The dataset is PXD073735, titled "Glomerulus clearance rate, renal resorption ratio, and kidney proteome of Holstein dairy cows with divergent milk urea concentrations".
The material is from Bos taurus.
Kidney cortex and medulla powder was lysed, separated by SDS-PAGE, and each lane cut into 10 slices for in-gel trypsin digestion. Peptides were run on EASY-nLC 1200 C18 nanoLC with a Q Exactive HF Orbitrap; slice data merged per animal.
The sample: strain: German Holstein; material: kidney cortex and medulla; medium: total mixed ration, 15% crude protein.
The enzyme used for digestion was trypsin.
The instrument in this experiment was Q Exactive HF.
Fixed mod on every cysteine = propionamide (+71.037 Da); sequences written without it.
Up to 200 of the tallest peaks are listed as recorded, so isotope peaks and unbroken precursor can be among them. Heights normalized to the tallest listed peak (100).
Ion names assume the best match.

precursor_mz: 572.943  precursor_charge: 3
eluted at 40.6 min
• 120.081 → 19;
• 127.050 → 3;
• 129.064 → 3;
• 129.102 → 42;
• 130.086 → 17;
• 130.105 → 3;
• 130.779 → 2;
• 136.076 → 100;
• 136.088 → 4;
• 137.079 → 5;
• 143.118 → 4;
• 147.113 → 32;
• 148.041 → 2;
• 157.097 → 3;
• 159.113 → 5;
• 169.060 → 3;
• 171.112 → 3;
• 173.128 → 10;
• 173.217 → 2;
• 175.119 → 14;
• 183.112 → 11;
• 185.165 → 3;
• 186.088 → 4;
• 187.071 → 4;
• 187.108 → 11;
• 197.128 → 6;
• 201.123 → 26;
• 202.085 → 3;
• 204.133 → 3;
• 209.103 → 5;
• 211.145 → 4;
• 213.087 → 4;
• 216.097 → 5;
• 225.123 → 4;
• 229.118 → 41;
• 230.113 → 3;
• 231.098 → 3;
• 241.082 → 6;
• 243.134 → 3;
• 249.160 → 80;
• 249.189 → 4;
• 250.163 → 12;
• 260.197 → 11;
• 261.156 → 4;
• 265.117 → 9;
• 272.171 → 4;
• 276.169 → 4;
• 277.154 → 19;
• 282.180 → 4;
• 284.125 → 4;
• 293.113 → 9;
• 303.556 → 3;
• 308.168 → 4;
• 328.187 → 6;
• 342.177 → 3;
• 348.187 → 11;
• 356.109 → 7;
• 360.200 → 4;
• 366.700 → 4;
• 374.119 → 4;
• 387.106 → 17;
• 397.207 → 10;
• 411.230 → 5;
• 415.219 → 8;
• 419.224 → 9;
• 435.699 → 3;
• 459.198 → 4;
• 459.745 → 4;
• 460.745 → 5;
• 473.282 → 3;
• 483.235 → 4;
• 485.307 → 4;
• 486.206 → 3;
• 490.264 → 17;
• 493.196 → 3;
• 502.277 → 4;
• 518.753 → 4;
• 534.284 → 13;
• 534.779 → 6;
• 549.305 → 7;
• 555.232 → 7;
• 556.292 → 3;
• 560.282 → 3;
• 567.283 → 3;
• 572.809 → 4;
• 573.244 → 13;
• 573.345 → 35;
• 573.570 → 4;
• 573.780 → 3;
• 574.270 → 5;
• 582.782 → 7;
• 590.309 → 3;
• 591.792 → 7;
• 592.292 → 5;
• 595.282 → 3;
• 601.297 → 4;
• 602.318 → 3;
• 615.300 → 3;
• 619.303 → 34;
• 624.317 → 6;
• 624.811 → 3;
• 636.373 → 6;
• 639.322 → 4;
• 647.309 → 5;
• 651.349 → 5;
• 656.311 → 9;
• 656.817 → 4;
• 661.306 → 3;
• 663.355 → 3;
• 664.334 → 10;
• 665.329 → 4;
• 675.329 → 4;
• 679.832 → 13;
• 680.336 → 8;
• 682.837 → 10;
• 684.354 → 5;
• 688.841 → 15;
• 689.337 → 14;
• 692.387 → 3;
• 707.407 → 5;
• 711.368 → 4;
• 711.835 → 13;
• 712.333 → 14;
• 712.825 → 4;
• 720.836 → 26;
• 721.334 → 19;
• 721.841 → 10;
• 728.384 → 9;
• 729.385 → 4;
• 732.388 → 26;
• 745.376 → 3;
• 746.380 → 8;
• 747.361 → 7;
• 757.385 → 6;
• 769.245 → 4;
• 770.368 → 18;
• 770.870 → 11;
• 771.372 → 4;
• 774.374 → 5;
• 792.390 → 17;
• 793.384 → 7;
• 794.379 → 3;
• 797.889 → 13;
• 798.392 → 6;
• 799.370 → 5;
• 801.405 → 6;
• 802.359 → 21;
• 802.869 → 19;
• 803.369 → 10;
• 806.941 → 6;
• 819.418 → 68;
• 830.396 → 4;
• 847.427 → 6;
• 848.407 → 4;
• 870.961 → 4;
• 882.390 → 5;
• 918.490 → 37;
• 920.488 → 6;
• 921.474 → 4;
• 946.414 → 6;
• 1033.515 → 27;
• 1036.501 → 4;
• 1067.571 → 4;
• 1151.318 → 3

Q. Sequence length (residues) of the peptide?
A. 14 residues long.

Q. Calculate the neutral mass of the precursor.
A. It is 1715.807 Da, since (m/z − 1.00728) × 3 gives that value.

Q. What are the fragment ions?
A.
147.113,y1
260.197,y2
549.305,y5
664.334,y6
792.390,y7
920.488,y8
460.745,y8++
534.284,y9++
591.792,y10++
656.311,y11++
720.836,y12++
802.359,y13++
277.154,b2
129.102,y1-H2O
130.086,y1-NH3
485.307,y5-CH4SO
647.309,y6-NH3
774.374,y7-H2O
582.782,y10-H2O++
624.317,y11-CH4SO++
688.841,y12-CH4SO++
711.835,y12-H2O++
712.333,y12-NH3++
770.368,y13-CH4SO++
249.160,a2
356.109,internal EED-H2O
374.119,internal EED
120.081,imm F
136.076,imm Y
130.105,y1-H2O isotope
137.079,imm Y isotope
250.163,a2 isotope
592.292,y10++ isotope
656.817,y11++ isotope
689.337,y12-CH4SO++ isotope
721.334,y12++ isotope
721.841,y12++ 2nd isotope
770.870,y13-CH4SO++ isotope
771.372,y13-CH4SO++ 2nd isotope

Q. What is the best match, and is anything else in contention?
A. LYEEDFKQDM[Oxidation]AALK, near certain

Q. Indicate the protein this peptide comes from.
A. Cysteine--tRNA ligase, mitochondrial (CARS2, Q2KIF8), residues 134 to 147.

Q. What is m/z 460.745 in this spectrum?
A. The ion y8++ gives the peak at m/z 460.745; it corresponds to the last 8 residues (KQDMAALK), charge 2+.

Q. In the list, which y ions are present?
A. y1, y2, y5, y6, y7, y8, y9, y10, y11, y12 and y13.